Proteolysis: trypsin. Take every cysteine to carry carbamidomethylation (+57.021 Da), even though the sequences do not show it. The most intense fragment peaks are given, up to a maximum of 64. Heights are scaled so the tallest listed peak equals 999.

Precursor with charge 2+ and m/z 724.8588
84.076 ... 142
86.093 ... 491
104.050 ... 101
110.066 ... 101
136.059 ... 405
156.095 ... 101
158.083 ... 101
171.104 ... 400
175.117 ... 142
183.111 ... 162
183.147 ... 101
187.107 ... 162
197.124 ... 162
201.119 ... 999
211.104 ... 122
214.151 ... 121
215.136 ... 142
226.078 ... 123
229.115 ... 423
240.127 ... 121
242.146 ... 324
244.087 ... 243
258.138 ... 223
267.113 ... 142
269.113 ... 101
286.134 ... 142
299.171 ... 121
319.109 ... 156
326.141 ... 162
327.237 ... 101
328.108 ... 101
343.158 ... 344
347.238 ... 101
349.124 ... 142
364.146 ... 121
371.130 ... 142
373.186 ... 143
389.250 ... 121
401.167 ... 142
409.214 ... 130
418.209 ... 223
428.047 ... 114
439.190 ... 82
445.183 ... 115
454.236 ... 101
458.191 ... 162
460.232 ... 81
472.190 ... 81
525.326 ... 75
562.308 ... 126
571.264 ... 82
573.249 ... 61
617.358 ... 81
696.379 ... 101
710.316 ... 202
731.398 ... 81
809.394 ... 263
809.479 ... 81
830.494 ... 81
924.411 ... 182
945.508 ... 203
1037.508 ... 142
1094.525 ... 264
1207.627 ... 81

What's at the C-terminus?
Lysine (K).

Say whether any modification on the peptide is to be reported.
No.

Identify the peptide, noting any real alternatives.
DLGSMDVNEVIEK
Confidence in the match: 0.99

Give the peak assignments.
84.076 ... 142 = ?
86.093 ... 491 = ?
104.050 ... 101 = ?
110.066 ... 101 = ?
136.059 ... 405 = ?
156.095 ... 101 = ?
158.083 ... 101 = ?
171.104 ... 400 = ?
175.117 ... 142 = ?
183.111 ... 162 = ?
183.147 ... 101 = ?
187.107 ... 162 = ?
197.124 ... 162 = ?
201.119 ... 999 = a2
211.104 ... 122 = b2-H2O
214.151 ... 121 = ?
215.136 ... 142 = ?
226.078 ... 123 = ?
229.115 ... 423 = b2
240.127 ... 121 = ?
242.146 ... 324 = ?
244.087 ... 243 = ?
258.138 ... 223 = a3
267.113 ... 142 = ?
269.113 ... 101 = ?
286.134 ... 142 = b3
299.171 ... 121 = ?
319.109 ... 156 = ?
326.141 ... 162 = ?
327.237 ... 101 = ?
328.108 ... 101 = ?
343.158 ... 344 = ?
347.238 ... 101 = ?
349.124 ... 142 = ?
364.146 ... 121 = ?
371.130 ... 142 = ?
373.186 ... 143 = b4
389.250 ... 121 = y3
401.167 ... 142 = ?
409.214 ... 130 = ?
418.209 ... 223 = ?
428.047 ... 114 = ?
439.190 ... 82 = ?
445.183 ... 115 = ?
454.236 ... 101 = ?
458.191 ... 162 = int(DVNE)
460.232 ... 81 = ?
472.190 ... 81 = ?
525.326 ... 75 = ?
562.308 ... 126 = ?
571.264 ... 82 = ?
573.249 ... 61 = ?
617.358 ... 81 = y5
696.379 ... 101 = ?
710.316 ... 202 = ?
731.398 ... 81 = y6
809.394 ... 263 = ?
809.479 ... 81 = ?
830.494 ... 81 = y7
924.411 ... 182 = ?
945.508 ... 203 = y8
1037.508 ... 142 = ?
1094.525 ... 264 = ?
1207.627 ... 81 = ?

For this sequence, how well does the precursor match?
The error is +11.4 ppm relative to the theoretical m/z of 724.8505.

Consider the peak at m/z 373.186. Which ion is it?
m/z 373.186 is due to b4, that is, the first 4 residues (DLGS), charge 1+.

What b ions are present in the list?
b2, b3 and b4.

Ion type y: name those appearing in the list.
y3, y5, y6, y7 and y8.